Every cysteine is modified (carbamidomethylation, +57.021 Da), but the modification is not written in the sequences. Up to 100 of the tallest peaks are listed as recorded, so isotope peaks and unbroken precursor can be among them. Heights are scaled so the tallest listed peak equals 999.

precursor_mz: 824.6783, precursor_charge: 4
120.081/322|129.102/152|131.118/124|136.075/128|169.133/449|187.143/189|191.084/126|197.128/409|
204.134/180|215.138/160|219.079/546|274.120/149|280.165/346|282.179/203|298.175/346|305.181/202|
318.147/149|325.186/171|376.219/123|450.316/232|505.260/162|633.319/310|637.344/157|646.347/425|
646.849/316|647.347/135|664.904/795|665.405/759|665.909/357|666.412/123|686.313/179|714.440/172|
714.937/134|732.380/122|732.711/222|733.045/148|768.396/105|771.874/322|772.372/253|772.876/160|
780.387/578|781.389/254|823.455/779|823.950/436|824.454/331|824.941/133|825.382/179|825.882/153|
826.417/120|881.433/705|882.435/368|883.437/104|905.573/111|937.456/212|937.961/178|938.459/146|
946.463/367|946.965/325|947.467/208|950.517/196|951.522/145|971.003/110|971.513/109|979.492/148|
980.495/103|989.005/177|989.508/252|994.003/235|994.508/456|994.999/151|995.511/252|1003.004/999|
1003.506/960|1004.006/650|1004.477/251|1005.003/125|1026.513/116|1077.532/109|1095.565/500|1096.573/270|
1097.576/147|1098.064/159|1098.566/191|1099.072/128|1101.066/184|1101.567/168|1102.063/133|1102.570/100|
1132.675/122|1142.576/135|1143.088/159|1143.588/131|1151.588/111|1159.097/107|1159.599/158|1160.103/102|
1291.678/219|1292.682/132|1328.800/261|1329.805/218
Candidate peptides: {"AM(ox)KTVFGVEPDLTREGGSIPVTLTFQEATGK": "99%"}
Modifications: oxidation on M2
Chemical formula: C145H235N37O48S
Protein: Cytosolic non-specific dipeptidase (CNDP2, Q96KP4)
Residues: 400-430
Protein's organism: Homo sapiens
Ion assignments: 120.081 imm F, 129.102 y1-H2O, 169.133 PV-CO internal, 187.143 LT-CO internal, 191.084 a2, 197.128 PV internal, 204.134 y2, 215.138 LT internal, 219.079 b2, 280.165 SIP-H2O internal, 298.175 SIP internal, 305.181 y3, 376.219 y4, 505.260 y5, 633.319 y6, 637.344 y12-H2O^2+, 646.347 y12^2+, 646.849 y12^2+ 13C, 647.347 y12^2+ 13C2, 780.387 y7, 781.389 y7 13C, 881.433 y8, 882.435 y8 13C, 883.437 y8 13C2, 937.456 b18-H2O^2+, 937.961 b18-H2O^2+ 13C, 938.459 b18-H2O^2+ 13C2, 946.463 b18^2+, 946.965 b18^2+ 13C, 947.467 b18^2+ 13C2, 979.492 b9, 980.495 b9 13C, 994.003 b19-H2O^2+, 994.508 b19-H2O^2+ 13C, 1003.004 b19^2+, 1003.506 b19^2+ 13C, 1004.006 b19^2+ 13C2, 1095.565 y10, 1096.573 y10 13C, 1097.576 y10 13C2, 1101.066 b21^2+, 1101.567 b21^2+ 13C, 1102.063 b21^2+ 13C2, 1102.570 b21^2+ 13C3, 1142.576 b22-H2O^2+, 1143.088 b22-H2O^2+ 13C, 1143.588 b22-H2O^2+ 13C2, 1151.588 b22^2+, 1159.097 y22^2+, 1159.599 y22^2+ 13C, 1160.103 y22^2+ 13C2, 1291.678 y12, 1292.682 y12 13C

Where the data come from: organism=Homo sapiens. The enzyme used for digestion was trypsin. The experiment used HCD for fragmentation.